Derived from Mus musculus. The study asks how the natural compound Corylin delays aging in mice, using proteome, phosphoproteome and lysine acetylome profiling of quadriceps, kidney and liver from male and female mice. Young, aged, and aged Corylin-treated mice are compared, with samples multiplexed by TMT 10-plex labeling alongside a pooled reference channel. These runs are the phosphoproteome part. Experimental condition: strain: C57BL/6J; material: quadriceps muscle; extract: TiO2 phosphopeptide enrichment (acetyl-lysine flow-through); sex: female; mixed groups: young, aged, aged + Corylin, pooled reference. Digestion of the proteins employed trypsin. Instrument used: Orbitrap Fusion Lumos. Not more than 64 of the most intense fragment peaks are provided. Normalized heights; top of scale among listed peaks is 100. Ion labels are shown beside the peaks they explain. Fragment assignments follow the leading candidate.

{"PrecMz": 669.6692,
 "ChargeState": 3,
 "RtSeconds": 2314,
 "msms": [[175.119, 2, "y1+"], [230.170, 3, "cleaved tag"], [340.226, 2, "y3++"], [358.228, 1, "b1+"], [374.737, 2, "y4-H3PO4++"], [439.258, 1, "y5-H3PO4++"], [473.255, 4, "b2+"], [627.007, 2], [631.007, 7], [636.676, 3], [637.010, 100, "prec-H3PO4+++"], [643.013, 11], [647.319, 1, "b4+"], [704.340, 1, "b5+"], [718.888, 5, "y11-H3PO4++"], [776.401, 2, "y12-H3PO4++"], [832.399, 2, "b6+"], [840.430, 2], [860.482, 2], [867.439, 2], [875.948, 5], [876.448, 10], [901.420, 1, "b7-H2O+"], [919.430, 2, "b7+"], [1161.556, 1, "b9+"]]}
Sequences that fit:
#1 (tmt)-QDSSGQSLES(ph)FK(tmt)R: 0.99
Chemical formula: C76[13C]8H138N21[15N]2O31P; Calculated mass: 2005.9876 Da; Protein match: Myosin-binding protein C, fast-type (Mybpc2, Q5XKE0); Location: 154-166